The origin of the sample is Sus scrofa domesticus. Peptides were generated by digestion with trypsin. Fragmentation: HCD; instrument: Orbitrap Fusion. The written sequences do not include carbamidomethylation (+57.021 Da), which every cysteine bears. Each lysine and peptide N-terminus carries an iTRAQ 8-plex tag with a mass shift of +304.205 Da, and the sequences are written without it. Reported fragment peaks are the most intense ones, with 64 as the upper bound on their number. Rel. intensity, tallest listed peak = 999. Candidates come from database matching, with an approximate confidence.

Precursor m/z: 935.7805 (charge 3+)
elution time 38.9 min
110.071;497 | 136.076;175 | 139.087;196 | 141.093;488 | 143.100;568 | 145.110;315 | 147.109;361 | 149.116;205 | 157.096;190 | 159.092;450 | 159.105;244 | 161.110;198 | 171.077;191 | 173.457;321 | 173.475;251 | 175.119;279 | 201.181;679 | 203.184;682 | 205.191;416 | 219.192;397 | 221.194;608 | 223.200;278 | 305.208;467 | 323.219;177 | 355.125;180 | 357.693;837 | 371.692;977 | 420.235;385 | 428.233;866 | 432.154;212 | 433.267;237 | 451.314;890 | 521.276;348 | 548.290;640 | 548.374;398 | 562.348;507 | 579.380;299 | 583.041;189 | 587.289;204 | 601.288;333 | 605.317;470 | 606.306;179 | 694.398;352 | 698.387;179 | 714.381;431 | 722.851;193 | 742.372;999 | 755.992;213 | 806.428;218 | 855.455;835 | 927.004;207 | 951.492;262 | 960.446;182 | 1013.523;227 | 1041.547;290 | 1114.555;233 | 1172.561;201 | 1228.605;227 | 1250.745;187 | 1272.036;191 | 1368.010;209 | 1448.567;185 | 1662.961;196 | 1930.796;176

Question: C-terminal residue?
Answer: K (lysine).

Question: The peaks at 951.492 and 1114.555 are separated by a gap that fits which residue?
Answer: A residue mass of 163.063, that of tyrosine (Y), matches the observed gap of 163.063.

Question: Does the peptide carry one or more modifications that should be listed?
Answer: No, there is none to report.

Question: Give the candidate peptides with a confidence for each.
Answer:
1. QDGHLWCSTTSNYEQDQK, probability 0.99

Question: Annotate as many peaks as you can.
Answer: 742.372: b4, 371.692: b4++, 451.314: y1, 428.233: b5++, 855.455: b5, 548.290: b2, 562.348: y2-NH3, 110.071: Imm-H, 605.317: b3, 305.208: cleaved tag, 159.092: Imm-W, 714.381: a4, 694.398: y3, 521.276: b6++, 601.288: b7++, 579.380: y2, 1041.547: b6, 951.492: y5, 433.267: b1, 1114.555: y6, 1228.605: y7, 606.306: y7-NH3++, 136.076: Imm-Y

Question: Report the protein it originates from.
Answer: Fibronectin (FN1, A0A8D1VDG8), residues 381 to 398 (shared; other genes: 9).